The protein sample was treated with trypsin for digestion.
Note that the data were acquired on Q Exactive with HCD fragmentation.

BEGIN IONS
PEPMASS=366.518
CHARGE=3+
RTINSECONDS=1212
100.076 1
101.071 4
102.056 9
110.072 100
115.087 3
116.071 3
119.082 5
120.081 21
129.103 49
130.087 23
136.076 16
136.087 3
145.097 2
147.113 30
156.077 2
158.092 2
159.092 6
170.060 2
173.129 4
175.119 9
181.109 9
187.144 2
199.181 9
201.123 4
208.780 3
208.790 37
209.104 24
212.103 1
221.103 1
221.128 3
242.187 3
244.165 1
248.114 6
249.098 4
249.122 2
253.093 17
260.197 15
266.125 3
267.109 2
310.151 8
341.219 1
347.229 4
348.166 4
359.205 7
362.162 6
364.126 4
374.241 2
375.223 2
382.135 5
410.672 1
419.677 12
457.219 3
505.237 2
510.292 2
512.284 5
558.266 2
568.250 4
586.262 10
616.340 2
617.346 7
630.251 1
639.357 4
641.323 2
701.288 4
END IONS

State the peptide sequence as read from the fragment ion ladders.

A neutral mass of 1096.532 Da follows from the precursor at m/z 366.518 with charge 3+.

The y series is read from the C-terminus and starts from water plus a proton (19.018):
y1 147.113: +128.095 = K
y2 260.197: +113.084 = L/I
y3 375.223: +115.026 = D
y4 512.284: +137.061 = H
y5 641.323: +129.039 = E
Interval from the last y ion to the full peptide (MH+): 456.22 = an unread stretch

Stepping through the b ions from the N-terminus, beginning from a proton (1.007):
b2 209.104: +208.097 = possibly A + H
b3 310.151: +101.047 = T
b4 457.219: +147.068 = F
b5 586.262: +129.043 = E

Partial sequence: (208.097 Da)TFEHDLK. Read L as L or I.

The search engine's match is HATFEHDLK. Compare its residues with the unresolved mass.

208.097 = HA (calculated 208.096)
Calculated mass 1096.530 Da; observed 1096.532 Da.

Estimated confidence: 99%
Fragment ions:
147.113: y1
260.197: y2
375.223: y3
512.284: y4
641.323: y5
209.104: b2
310.151: b3
457.219: b4
586.262: b5
362.162: b6^2+
419.677: b7^2+
129.103: y1-18
130.087: y1-17
242.187: y2-18
568.250: b5-18
410.672: b7-18^2+
181.109: a2
558.266: a5
221.128: int(TF-28)
249.098: int(EH-18)
249.122: int(TF)
253.093: int(HD)
267.109: int(EH)
364.126: int(EHD-18)
382.135: int(EHD)
102.056: E immonium
110.072: H immonium
120.081: F immonium